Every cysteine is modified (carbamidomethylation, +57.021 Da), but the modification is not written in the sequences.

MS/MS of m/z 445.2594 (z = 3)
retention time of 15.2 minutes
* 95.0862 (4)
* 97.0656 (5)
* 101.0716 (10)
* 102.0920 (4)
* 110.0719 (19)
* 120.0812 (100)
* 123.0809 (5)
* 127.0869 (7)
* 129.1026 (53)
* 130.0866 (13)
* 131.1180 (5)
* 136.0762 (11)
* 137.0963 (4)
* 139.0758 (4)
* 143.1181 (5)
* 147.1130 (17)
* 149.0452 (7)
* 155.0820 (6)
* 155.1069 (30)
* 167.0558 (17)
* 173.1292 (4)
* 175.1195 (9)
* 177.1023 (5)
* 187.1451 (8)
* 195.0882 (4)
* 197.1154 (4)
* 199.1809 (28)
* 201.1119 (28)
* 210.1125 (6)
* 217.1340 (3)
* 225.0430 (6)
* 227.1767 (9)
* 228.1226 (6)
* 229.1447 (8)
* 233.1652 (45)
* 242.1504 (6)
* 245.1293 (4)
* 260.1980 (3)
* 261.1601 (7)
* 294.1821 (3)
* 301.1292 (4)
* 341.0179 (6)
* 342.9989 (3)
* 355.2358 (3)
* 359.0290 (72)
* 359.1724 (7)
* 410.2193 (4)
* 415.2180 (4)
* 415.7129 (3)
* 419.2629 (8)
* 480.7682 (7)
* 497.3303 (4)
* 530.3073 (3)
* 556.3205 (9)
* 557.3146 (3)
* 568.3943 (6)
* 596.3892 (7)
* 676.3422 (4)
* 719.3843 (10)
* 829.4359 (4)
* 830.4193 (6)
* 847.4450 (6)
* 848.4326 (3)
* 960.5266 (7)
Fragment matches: 147.1130 [y1]; 419.2629 [y4]; 556.3205 [y5]; 719.3843 [y6]; 847.4450 [y7]; 960.5266 [y8]; 480.7682 [y8++]; 261.1601 [b2]; 129.1026 [y1-H2O]; 130.0866 [y1-NH3]; 829.4359 [y7-H2O]; 830.4193 [y7-NH3]; 415.2180 [y7-H2O++]; 415.7129 [y7-NH3++]; 233.1652 [a2]; 355.2358 [int(ILQ)]; 101.0716 [imm. Q]; 110.0719 [imm. H]; 120.0812 [imm. F]; 136.0762 [imm. Y]
Interpretation: FIILQYHGSKK - firm
Modifications: none | Formula: C64H100N16O15 | Calculated monoisotopic mass: 1332.7554 Da | Precursor mass error: +0.7 ppm | Explained intensity: 48% | Bonds covered: 7 of 10 | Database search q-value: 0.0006 | Protein: Probable cytosol aminopeptidase (pepA, A0A0K2G6Y2) | Protein positions: 249-259 | Organism: Nitrospira moscoviensis | Observed mass: 1332.756 Da

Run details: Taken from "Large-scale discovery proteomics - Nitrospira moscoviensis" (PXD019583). Organism(s): Nitrospira moscoviensis. Experimental condition: strain: M-1; genome: NZ_CP011801.1; material: cells; medium: NOB mineral salts medium with nitrite; setting: membrane bioreactor, steady state; extract: membrane protein fraction (DDM solubilised). Enzymatic digestion was performed using trypsin. Spectra from Q Exactive.